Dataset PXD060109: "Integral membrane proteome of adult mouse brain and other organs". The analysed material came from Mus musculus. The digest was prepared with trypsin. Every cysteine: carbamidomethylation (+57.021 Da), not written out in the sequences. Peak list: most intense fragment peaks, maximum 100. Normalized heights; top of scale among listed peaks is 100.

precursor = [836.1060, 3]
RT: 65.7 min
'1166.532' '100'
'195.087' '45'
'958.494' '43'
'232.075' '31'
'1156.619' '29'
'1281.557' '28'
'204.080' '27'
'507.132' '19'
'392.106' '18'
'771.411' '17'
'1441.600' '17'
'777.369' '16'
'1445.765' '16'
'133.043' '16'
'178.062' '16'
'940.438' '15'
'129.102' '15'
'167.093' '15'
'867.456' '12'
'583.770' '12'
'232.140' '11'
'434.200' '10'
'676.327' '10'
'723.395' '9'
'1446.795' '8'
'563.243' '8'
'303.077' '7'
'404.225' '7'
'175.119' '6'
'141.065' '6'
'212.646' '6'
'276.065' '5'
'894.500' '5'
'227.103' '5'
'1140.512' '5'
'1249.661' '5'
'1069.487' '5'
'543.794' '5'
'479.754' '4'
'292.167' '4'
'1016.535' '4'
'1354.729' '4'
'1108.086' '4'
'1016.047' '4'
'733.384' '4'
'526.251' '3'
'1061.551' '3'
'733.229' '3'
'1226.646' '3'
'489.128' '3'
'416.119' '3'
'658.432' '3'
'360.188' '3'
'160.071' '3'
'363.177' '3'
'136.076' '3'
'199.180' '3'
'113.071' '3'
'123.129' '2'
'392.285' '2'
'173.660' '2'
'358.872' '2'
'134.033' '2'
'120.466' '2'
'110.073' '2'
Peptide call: GHPALEDKNVPVYKPQTLDTQR
Certainty: very strong
Elemental formula: C110H176N32O35 | Calculated mass: 2505.2976 Da | Share of listed intensity explained: 32% | Backbone bonds with an ion: 11 of 21 | Source protein: Choline dehydrogenase, mitochondrial (Chdh, Q8BJ64) | Position in protein: 575-596 | Measured neutral mass: 2505.296 Da
Peak annotations: 175.119 is y1+, 404.225 is y3+, 733.384 is y6+, 958.494 is y8+, 479.754 is y8++, 543.794 is y9++, 1249.661 is y10+, 1445.765 is y12+, 723.395 is y12++, 1016.047 is y17++, 1108.086 is y19++, 1156.619 is y20++, 771.411 is y20+++, 195.087 is b2+, 363.177 is b4+, 1061.551 is b10+, 167.093 is a2+, 526.251 is internal PALED, 110.073 is H immonium, 136.076 is Y immonium